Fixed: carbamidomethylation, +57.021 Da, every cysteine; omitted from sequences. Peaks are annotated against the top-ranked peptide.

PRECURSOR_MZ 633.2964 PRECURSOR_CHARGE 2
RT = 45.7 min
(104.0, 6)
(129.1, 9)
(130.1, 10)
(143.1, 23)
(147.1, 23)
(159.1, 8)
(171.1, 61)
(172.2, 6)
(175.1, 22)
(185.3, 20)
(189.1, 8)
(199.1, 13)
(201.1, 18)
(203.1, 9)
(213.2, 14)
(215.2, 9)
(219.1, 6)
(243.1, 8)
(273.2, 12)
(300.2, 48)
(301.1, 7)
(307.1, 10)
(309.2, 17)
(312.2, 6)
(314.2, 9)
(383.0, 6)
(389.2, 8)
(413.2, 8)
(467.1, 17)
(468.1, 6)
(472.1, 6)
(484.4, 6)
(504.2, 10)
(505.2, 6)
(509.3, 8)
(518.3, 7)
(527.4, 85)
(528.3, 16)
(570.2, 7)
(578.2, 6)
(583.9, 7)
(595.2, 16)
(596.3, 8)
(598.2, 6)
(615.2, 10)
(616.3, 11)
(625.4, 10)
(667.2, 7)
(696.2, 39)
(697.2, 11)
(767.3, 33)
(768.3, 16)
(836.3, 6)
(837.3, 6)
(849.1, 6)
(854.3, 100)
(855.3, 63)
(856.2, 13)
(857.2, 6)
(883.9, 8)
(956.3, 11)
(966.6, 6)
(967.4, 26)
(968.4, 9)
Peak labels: 129.1 y1-H2O, 130.1 y1-NH3, 147.1 y1, 185.3 a2, 213.2 b2, 518.3 y9-H2O^2, 527.4 y9^2, 578.2 y4-H2O, 583.9 y10^2, 667.2 y5, 768.3 y6, 855.3 y7, 856.2 y7 13C, 956.3 y8
Hits: {"VLPTSTACCEK": 0.99}
Modified residues: only the fixed ones | Monoisotopic mass: 1264.5792 Da | Precursor error: -0.7 ppm | Backbone bonds with an ion: 7 of 10 | Taxon: Mus musculus | Precursor neutral mass: 1264.578 Da

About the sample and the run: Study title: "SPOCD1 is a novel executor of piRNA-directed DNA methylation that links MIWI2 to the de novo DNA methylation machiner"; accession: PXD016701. Taxon: Mus musculus. Recorded for this sample: material: foetal testis; time: embryonic day 16.5; genotype: wild type; treatment: benzonase; extract: anti-HA immunoprecipitation. Digest: trypsin. Fragment spectra were generated by HCD and measured on Orbitrap Fusion Lumos. Expect fragment mass errors of up to 0.5 m/z.